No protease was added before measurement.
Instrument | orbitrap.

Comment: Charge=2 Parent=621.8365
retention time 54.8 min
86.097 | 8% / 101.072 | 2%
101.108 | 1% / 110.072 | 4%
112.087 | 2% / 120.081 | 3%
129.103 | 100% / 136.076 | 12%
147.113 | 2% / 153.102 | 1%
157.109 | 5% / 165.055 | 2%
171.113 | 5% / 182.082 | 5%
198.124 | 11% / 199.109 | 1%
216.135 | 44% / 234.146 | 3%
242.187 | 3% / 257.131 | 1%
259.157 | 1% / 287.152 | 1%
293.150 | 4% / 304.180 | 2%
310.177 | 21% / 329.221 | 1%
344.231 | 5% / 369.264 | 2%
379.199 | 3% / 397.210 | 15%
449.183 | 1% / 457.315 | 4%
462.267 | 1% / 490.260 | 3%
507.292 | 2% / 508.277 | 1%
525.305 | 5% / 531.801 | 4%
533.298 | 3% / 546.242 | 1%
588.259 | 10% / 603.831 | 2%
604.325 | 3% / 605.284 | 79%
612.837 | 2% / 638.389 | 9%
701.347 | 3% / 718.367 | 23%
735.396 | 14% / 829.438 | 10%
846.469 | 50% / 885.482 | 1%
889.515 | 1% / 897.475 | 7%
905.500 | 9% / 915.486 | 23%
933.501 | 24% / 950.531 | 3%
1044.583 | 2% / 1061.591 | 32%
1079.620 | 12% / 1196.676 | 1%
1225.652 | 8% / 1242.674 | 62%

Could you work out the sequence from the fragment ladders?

With a charge of 2+, the precursor at m/z 621.8365 amounts to 1241.658 Da as a neutral molecule.

y series from the C-terminal end, starting value H2O + H+ (19.018):
y1 182.082: +163.064 = Y
y2 310.177: +128.095 = K
y3 397.210: +87.033 = S
y4 525.305: +128.095 = K
y5 638.389: +113.084 = L/I
Last y -> MH+ (whole peptide): 604.28 = unidentified residues

Reading the b ions from the N-terminus, with a proton (1.007) as the start:
b2 304.180: +303.173 = possibly F + R (order not shown)
b3 490.260: +186.080 = W
b4 605.284: +115.024 = D
b5 718.367: +113.083 = L/I
b6 846.469: +128.102 = K
b7 933.501: +87.032 = S
b8 1061.591: +128.090 = K
The last b ion falls 163.06 short of MH+ minus water, which corresponds to Y

Result: [303.173]WDLKSKY, incomplete where a mass is shown. Any L could be I.

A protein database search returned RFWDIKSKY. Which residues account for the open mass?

Gap 303.173 -> RF (303.170)
Peptide mass: 1241.656 Da (calculated).

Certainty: 0.99
Interpreted peaks: 182.082 = y1 | 310.177 = y2 | 397.210 = y3 | 525.305 = y4 | 638.389 = y5 | 304.180 = b2 | 490.260 = b3 | 605.284 = b4 | 718.367 = b5 | 846.469 = b6 | 933.501 = b7 | 1061.591 = b8 | 293.150 = y2-NH3 | 379.199 = y3-H2O | 507.292 = y4-H2O | 508.277 = y4-NH3 | 287.152 = b2-NH3 | 588.259 = b4-NH3 | 701.347 = b5-NH3 | 829.438 = b6-NH3 | 915.486 = b7-H2O | 462.267 = a3 | 905.500 = a7 | 612.837 = precursor-H2O++ | 1242.674 = precursor | 198.124 = KS-H2O internal | 216.135 = KS internal | 242.187 = IK internal | 329.221 = IKS internal | 344.231 = KSK internal | 449.183 = FWD internal | 457.315 = IKSK internal | 86.097 = imm. L/I | 101.108 = imm. K | 112.087 = imm. R-NH3 | 120.081 = imm. F | 136.076 = imm. Y